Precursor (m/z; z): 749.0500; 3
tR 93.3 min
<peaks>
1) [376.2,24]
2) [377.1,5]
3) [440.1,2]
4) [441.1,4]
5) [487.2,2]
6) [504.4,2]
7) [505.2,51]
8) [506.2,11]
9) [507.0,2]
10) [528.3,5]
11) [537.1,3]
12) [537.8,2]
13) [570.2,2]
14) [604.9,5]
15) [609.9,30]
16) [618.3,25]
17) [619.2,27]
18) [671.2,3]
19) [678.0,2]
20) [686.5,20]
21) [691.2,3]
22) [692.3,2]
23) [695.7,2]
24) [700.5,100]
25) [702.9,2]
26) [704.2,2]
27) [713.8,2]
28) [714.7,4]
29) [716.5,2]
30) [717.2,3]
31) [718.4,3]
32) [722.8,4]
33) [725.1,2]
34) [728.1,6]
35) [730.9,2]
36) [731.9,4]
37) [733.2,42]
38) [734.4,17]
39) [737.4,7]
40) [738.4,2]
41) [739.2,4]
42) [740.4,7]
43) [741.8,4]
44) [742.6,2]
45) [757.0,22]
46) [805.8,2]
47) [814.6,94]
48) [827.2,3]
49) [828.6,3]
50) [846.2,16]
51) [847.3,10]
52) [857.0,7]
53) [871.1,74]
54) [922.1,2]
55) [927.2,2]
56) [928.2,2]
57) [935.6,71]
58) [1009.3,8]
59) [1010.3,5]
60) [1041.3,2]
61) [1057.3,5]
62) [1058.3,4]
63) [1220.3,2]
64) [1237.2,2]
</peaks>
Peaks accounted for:
y1 +K(+229.16) 376.2
y2 +E 505.2
y3 +L 618.3
y4 +D 733.2
y5 +L 846.2
y6 +Y 1009.3
b4 739.2
b7++ +SC(+57.02)S 537.1
b8++ +Y 619.2
b9++ +Y 700.5
b10++ +L 757.0
b11++ +D 814.6
b12++ +L 871.1
b13++ +E 935.6
y2-H2O 487.2
b8-H2O++ 609.9
y1 13C 377.1
y2 13C 506.2
y4 13C 734.4
y5 13C 847.3
y6 13C 1010.3
Best candidate: (+229.16)-VHSWSC(+57.02)SYYLDLEK(+229.16)
Confidence in the match: 99%
Mods: a TMT 6/10/11-plex tag on the N-terminus, carbamidomethylation on C6 and a TMT 6/10/11-plex tag on K14 | Chemical formula: C97[13C]8H155N21[15N]2O29S | Calculated monoisotopic mass: 2244.1291 Da | Explained intensity: 81% | Bonds covered: 8 of 13 | Source protein: Synaptosomal-associated protein 47 (Snap47, Q8R570) | Position in protein: 7-20 | Taxon: Mus musculus | Neutral mass: 2244.128 Da | Stretches of unproven order: V1-W4, S5-S7

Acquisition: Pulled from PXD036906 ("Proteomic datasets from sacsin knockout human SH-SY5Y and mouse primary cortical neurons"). The sample is from Mus musculus. Proteins were subjected to digestion with trypsin. Fragmentation = CID. The fragment scans are low resolution (about ±0.5 m/z).